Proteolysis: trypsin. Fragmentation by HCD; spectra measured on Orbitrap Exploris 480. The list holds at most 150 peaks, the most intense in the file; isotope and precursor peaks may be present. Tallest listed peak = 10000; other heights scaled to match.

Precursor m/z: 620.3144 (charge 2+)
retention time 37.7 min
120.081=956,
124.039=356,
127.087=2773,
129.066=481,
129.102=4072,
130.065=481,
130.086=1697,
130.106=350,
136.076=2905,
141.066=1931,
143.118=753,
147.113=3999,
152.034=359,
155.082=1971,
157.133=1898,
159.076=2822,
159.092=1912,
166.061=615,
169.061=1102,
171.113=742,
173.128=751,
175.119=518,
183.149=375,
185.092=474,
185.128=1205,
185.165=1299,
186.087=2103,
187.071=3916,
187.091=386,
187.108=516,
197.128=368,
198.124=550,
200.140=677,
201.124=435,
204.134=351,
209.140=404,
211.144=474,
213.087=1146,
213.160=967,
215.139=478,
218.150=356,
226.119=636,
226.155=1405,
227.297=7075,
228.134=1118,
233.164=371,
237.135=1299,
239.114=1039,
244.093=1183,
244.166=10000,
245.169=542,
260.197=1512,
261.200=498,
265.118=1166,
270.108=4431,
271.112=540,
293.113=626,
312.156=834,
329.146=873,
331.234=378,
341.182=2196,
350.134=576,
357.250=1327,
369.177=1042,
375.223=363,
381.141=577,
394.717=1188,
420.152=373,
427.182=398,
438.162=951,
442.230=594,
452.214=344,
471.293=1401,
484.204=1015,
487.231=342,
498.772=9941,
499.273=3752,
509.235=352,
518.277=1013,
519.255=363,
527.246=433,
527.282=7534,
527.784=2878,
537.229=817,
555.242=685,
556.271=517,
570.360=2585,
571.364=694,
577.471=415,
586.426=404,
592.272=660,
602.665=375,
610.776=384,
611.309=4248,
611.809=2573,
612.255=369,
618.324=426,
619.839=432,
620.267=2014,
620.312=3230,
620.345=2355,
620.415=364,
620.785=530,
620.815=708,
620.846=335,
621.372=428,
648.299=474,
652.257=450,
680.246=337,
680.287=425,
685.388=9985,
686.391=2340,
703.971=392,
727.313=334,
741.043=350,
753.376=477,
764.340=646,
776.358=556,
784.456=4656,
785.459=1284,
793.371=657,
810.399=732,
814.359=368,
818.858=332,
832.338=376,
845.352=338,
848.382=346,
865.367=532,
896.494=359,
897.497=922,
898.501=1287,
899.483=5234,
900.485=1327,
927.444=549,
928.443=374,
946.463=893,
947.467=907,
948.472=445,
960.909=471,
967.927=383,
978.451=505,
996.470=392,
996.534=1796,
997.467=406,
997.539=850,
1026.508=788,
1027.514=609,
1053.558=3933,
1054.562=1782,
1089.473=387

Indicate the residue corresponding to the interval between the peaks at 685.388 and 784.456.
Difference 99.068, in line with valine (V) (residue mass 99.068).

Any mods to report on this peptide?
No modification to report.

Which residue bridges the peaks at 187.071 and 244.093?
The peaks are 57.022 apart, matching glycine (G) with residue mass 57.021.

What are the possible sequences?
GEGPDVDVNLPK, 0.99

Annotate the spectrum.
127.087 (int(GP-CO)), 129.102 (y1-H2O), 130.086 (y1-NH3), 130.106 (y1-H2O iso1), 147.113 (y1), 155.082 (int(GP)), 159.076 (a2), 169.061 (b2-H2O), 183.149 (int(LP-CO)), 185.092 (int(PD-CO)), 187.071 (b2), 200.140 (int(NL-CO)), 211.144 (int(LP)), 213.087 (int(PD)), 226.155 (y2-H2O), 228.134 (int(NL)), 244.093 (b3), 244.166 (y2), 245.169 (y2 iso1), 270.108 (int(GPD)), 271.112 (int(GPD) iso1), 312.156 (int(PDV)), 329.146 (int(DVN)), 357.250 (y3), 369.177 (int(GPDV)), 427.182 (int(PDVD)), 438.162 (b5-H2O), 442.230 (int(DVNL)), 471.293 (y4), 498.772 (y9^2), 499.273 (y9^2 iso1), 518.277 (y10-H2O^2), 527.246 (a6), 527.282 (y10^2), 527.784 (y10^2 iso1), 537.229 (b6-H2O), 555.242 (b6), 570.360 (y5), 571.364 (y5 iso1), 611.309 (precursor-H2O^2), 611.809 (precursor-H2O^2 iso1), 620.312 (precursor^2), 652.257 (b7-H2O), 685.388 (y6), 686.391 (y6 iso1), 784.456 (y7), 785.459 (y7 iso1), 865.367 (b9-H2O), 899.483 (y8), 900.485 (y8 iso1), 978.451 (b10-H2O), 996.470 (b10), 996.534 (y9), 997.467 (b10 iso1), 997.539 (y9 iso1), 1053.558 (y10), 1054.562 (y10 iso1)
Likely interfering peptide: YEGLQEWEGK, charge 2, m/z 619.79; its peaks: 204.134 (y2), 293.113 (b2), 350.134 (b3), 519.255 (y4), 648.299 (y5), 776.358 (y6), 946.463 (y8)